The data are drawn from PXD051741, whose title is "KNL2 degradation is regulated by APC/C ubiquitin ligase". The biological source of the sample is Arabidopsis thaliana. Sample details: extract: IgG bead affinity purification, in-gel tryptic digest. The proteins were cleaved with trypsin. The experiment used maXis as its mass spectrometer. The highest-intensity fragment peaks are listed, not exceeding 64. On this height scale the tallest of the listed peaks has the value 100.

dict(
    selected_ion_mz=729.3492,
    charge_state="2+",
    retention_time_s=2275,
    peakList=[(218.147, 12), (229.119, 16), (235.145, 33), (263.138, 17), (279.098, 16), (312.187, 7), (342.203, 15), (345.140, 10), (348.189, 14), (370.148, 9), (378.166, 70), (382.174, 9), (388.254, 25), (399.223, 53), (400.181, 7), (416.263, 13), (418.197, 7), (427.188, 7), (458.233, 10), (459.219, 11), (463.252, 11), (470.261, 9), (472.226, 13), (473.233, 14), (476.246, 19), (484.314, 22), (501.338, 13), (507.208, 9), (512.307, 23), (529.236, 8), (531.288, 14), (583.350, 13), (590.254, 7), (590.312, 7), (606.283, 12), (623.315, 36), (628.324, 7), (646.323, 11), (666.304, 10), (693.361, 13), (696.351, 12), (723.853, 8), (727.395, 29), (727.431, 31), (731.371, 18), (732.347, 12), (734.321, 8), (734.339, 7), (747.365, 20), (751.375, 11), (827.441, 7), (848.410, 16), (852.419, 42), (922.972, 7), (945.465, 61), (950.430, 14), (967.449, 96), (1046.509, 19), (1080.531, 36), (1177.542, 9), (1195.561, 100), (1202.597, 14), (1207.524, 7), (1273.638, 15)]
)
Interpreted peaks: y(3) +NSK 348.19, y(4) +Q 476.25, y(5) +F 623.32, y(6) +Q 751.38, y(7) +T 852.42, y(8) +D 967.45, y(9) +I 1080.53, y(10) +D 1195.56, b(2) +VY 263.14, b(3) +D 378.17, b(5) +ID 606.28, y(4)-18 458.23, y(4)-17 459.22, y(7)-17(2+) 418.20, y(8)-17 950.43, y(10)-18 1177.54, b(10)-17 1207.52, a(2) 235.15, int(DI) 229.12, int(YD) 279.10, int(DTQ) 345.14, int(YDID) 507.21
Hits:
1. VYDIDTQFQNSK (0.99)
Elemental formula: C64H96N16O23
Error: +0.3 ppm
Share of listed intensity explained: 48%